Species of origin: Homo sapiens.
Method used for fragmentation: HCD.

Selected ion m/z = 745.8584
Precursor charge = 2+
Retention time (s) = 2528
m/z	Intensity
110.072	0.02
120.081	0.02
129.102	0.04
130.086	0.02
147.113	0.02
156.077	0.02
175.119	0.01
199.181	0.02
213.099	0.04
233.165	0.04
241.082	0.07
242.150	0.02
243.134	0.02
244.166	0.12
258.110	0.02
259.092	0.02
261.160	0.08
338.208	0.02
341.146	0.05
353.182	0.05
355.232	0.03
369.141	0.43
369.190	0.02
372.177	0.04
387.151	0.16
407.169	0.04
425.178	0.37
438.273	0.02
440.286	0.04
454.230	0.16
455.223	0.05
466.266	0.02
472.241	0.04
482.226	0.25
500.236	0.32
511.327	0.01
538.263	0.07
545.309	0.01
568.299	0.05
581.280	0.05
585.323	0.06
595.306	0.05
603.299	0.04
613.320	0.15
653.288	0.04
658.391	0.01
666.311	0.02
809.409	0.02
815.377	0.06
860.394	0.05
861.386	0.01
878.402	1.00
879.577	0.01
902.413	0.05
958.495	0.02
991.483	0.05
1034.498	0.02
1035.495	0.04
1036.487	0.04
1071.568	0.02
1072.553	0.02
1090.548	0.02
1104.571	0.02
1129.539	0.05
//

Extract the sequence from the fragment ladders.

Precursor at m/z 745.8584 and 2+, hence neutral mass 1489.702 Da.

Stepping through the y ions from the C-terminus, beginning from water plus a proton (19.018):
y1 156.077: +137.059 = H
y2 213.099: +57.022 = G
y4 425.178: +212.079 = perhaps D + P (order unknown)
y5 538.263: +113.085 = L/I
y6 653.288: +115.025 = D
y8 878.402: +225.114 = perhaps P + Q (order unknown)
y9 991.483: +113.081 = L/I
y10 1104.571: +113.088 = L/I
From the end of the y ladder to the whole peptide (MH+): 386.14 = an unresolved gap

b series, reading in from the N-terminus, initial value a proton (1.007):
b2 259.092: +258.085 = a gap consistent with E + E
b3 387.151: +128.059 = Q
b4 500.236: +113.085 = L/I
b5 613.320: +113.084 = L/I

Reading, N- to C-terminus: [258.085 Da]QLL[225.114 Da]DL[212.079 Da]GH (unresolved stretches are given as masses). L stands for leucine or isoleucine, which have the same mass.

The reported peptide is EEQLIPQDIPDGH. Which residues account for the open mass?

The gap of 258.085 is EE, calculated 258.085.
The gap of 225.114 is PQ, calculated 225.111.
The gap of 212.079 is PD, calculated 212.080.
The peptide's calculated mass is 1489.705 Da.

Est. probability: 0.99
Identified fragments: Imm-H (110.072), y1 (156.077), y2 (213.099), b2-18 (241.082), internal QL (242.150), internal EQ (258.110), b2 (259.092), internal PQD (341.146), internal QLI (355.232), b3-18 (369.141), b3 (387.151), y4-18 (407.169), y4 (425.178), internal IPQD (454.230), a4 (472.241), b4-18 (482.226), b4 (500.236), y5 (538.263), a5 (585.323), b5-18 (595.306), b5 (613.320), y6 (653.288), internal PQDIPD (666.311), y8-18 (860.394), y8 (878.402), y9 (991.483), y10 (1104.571)